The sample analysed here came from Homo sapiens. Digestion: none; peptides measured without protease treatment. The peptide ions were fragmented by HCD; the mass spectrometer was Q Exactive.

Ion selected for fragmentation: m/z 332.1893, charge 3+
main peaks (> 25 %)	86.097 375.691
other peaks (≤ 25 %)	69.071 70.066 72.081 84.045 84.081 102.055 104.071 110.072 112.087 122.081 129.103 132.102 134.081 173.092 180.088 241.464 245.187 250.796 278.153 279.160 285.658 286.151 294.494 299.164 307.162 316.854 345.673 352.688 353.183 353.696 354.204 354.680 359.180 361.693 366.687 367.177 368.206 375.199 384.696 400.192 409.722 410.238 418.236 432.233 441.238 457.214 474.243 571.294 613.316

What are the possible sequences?
REGGGRHII
Assignment confidence: 99%

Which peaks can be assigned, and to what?
  84.045 imm E-18
  86.097 imm L/I
  102.055 imm E
  110.072 imm H
  112.087 imm R-17
  132.102 y1
  245.187 y2
  286.151 b2
  307.162 b6^2
  366.687 b7-18^2
  367.177 b7-17^2
  375.691 b7^2
  400.192 b4
  432.233 b8^2
  457.214 b5
  613.316 b6